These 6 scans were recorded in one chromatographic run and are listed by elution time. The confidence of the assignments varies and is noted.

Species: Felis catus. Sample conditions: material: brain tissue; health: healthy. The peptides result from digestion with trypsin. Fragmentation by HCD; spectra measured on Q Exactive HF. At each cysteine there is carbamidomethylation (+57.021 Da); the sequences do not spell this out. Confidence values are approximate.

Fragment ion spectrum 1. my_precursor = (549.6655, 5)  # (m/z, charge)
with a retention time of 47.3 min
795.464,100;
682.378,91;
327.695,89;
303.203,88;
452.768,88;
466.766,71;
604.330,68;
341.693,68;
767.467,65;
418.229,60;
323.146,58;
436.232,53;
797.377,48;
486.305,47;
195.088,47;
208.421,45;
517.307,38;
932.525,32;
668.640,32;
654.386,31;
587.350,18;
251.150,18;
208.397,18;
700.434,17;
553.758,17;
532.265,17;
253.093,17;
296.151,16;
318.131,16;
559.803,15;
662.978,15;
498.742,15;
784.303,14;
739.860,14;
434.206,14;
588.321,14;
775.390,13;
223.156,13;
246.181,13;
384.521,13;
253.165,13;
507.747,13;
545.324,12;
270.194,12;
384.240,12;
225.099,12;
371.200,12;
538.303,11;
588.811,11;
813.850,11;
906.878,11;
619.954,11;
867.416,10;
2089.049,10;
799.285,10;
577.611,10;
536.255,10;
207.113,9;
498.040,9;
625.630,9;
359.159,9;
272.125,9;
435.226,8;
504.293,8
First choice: LRQFHLHWGTSDDHGSEHSVDGVK, 99%
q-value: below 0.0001; Source protein: Carbonic anhydrase (CA3, A0ABI7XYG0)
Peak assignments:
int HG: 195.09
int HL-CO: 223.16
int HS: 225.10
y2: 246.18
int HL: 251.15
int DH: 253.09
b2-NH3: 253.17
b2: 270.19
int VDG: 272.13
y3: 303.20
b5 2+: 341.69
int SVDG: 359.16
y7 2+: 371.20
y11 3+: 384.52
y4: 418.23
b7 2+: 466.77
y10-H2O 2+: 498.74
y10 2+: 507.75
y5: 517.31
b4: 545.32
b8 2+: 559.80
b14 3+: 577.61
b9 2+: 588.32
y6: 604.33
b16 3+: 625.63
a5: 654.39
b17 3+: 668.64
b5: 682.38
b12 2+: 739.86
a6: 767.47
b6: 795.46
b13 2+: 797.38
y16 2+: 813.85
y17 2+: 906.88
b7: 932.53

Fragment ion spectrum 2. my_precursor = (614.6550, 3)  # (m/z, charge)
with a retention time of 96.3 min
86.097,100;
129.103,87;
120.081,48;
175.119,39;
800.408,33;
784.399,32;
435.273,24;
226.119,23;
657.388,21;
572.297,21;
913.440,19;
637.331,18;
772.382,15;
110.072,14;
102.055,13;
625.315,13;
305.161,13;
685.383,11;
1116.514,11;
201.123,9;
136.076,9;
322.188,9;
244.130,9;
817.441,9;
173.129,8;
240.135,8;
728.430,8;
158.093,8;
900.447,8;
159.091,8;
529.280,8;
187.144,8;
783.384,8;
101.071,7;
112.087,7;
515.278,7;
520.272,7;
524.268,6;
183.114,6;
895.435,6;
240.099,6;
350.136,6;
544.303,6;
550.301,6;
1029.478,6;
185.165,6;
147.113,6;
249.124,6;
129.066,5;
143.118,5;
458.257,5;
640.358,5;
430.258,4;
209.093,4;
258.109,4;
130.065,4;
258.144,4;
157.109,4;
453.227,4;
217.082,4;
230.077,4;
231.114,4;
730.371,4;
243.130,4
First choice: no peptide assigned

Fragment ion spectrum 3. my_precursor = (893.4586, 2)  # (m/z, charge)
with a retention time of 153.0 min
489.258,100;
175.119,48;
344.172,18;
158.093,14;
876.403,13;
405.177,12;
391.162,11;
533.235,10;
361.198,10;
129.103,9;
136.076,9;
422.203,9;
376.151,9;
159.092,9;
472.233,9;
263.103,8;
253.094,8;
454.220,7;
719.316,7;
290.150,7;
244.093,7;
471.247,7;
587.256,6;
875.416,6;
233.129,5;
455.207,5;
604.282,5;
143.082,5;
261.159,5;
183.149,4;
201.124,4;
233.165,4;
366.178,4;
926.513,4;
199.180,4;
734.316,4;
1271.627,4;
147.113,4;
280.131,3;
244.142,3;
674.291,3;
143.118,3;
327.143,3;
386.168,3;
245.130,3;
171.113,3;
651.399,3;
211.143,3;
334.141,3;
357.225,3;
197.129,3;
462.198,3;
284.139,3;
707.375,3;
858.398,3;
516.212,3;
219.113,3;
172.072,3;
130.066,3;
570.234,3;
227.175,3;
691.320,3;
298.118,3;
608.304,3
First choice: none found

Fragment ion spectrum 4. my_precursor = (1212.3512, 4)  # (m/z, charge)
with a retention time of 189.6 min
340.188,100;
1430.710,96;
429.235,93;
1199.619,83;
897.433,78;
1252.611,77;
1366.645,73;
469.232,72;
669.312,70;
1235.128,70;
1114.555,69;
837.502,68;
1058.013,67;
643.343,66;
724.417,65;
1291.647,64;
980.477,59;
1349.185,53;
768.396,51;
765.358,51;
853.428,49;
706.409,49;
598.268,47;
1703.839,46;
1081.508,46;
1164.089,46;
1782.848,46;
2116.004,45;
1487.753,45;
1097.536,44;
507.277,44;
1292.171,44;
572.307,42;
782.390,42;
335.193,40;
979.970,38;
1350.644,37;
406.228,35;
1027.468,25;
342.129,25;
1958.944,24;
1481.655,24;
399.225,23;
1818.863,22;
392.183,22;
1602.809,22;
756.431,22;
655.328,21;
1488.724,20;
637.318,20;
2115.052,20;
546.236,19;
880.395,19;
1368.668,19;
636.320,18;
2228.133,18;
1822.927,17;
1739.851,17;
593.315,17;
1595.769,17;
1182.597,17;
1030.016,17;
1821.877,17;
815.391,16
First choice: unassigned

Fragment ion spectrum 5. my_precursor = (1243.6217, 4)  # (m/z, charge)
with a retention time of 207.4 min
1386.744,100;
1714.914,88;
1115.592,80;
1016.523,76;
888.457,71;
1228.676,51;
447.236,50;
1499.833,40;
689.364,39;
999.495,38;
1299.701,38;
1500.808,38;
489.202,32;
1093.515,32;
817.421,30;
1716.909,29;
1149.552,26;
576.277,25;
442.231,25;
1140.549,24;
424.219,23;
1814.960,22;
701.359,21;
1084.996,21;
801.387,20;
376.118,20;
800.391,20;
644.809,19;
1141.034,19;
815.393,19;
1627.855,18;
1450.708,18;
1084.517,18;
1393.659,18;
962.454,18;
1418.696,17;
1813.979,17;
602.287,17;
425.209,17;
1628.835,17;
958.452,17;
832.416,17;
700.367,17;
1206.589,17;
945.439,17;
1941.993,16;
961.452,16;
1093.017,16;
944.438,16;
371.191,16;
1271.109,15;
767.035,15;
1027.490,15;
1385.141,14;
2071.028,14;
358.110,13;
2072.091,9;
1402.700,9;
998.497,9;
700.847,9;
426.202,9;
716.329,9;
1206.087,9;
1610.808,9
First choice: no peptide assigned

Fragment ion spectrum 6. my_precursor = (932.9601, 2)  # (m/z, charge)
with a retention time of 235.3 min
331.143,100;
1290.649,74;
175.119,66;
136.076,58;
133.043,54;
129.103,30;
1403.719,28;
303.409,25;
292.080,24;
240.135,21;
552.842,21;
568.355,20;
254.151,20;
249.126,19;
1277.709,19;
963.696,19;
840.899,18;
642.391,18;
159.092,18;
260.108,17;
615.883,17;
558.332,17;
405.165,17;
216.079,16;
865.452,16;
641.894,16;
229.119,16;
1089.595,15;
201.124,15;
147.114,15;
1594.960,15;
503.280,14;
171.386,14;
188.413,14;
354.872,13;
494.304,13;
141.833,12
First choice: no peptide assigned